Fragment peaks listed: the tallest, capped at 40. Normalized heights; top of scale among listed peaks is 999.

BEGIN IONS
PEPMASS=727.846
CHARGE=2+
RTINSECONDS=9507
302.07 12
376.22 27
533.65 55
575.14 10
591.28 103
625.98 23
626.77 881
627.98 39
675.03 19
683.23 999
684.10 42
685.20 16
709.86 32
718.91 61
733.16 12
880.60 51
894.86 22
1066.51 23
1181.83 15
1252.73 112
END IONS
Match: [TMT6plex]-VC[Carbamidomethyl]DEFWDALA
ID confidence: probable, 90%
Formula: C63[13C]4H96N13[15N]O20S; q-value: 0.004; Species: Paratrimastix pyriformis; Neutral mass: 1453.677 Da; Peptide ends: one end was not made by the enzyme; Order not shown by the fragments: V1-F5, D7-A8, L9-A10
Peaks accounted for:
880.60	b5
1066.51	b6
1252.73	b8
718.91	precursor-H2O++

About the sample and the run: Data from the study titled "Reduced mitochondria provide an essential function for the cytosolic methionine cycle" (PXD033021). Organism(s): Paratrimastix pyriformis. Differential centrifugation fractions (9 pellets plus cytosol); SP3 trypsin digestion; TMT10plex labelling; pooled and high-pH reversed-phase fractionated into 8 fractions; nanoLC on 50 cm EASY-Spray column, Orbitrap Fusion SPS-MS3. Recorded for this sample: material: cells; tmt channels: differential centrifugation subcellular fractions (LOPIT). Protein digestion was performed with trypsin. Acquisition details: instrument Orbitrap Fusion, fragmentation CID. The fragment scans are low resolution (about ±0.5 m/z).